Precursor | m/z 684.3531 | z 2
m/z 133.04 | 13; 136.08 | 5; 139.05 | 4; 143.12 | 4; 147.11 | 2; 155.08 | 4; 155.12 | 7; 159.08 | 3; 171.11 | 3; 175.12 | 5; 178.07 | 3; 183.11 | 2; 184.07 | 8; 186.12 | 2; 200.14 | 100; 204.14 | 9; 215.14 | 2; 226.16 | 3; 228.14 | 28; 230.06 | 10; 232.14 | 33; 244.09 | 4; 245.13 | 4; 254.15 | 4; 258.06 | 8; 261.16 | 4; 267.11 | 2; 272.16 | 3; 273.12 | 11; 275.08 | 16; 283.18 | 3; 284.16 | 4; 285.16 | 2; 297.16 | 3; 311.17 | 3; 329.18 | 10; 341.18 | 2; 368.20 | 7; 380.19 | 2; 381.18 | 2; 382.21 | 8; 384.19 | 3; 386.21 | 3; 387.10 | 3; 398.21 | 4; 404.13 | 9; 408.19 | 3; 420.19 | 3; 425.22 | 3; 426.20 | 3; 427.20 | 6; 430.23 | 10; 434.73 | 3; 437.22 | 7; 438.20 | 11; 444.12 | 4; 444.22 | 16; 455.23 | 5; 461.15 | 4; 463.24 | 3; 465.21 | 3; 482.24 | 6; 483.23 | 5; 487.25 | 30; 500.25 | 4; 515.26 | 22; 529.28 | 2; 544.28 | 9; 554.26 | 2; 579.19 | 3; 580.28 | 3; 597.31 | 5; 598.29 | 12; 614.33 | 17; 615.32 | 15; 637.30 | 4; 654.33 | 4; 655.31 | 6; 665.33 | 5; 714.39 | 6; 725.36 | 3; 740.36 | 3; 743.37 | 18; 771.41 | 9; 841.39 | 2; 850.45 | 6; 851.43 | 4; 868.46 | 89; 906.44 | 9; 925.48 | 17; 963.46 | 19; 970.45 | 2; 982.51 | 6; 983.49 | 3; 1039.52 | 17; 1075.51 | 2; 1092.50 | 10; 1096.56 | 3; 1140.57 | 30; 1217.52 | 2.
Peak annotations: 147.11 is y1 +K, 204.14 is y2 +G, 430.23 is y4 +PE, 487.25 is y5 +G, 615.32 is y6 +Q, 714.39 is y7 +V, 771.41 is y8 +G, 868.46 is y9 +P, 434.73 is y9++, 982.51 is y10 +N, 1039.52 is y11 +G, 1140.57 is y12 +T, 228.14 is b2 +(+57.02)-GL, 329.18 is b3 +T, 386.21 is b4 +G, 500.25 is b5 +N, 597.31 is b6 +P, 654.33 is b7 +G, 186.12 is y2-H2O, 598.29 is y6-NH3, 850.45 is y9-H2O, 851.43 is y9-NH3, 311.17 is b3-H2O, 368.20 is b4-H2O, 482.24 is b5-H2O, 483.23 is b5-NH3, 580.28 is b6-NH3, 637.30 is b7-NH3, 200.14 is a2, 155.08 is internal-PG, 159.08 is internal-TG, 215.14 is internal-LT, 254.15 is internal-PGV, 272.16 is internal-LTG, 273.12 is internal-TGN, 285.16 is internal-GVQ, 382.21 is internal-PGVQ
Peptide: (+57.02)-GLTGNPGVQGPEGK
Chance of being right: 0.60
Close rivals: something unlisted (0.40)

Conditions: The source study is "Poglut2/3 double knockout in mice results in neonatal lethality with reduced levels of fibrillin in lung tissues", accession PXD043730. The sample comes from Mus musculus. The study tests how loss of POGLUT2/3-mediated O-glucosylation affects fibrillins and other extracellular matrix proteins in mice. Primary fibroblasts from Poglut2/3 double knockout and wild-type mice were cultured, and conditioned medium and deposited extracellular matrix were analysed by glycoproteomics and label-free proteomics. Proteolytic enzyme: trypsin. Instrument: Q Exactive (fragmentation by HCD).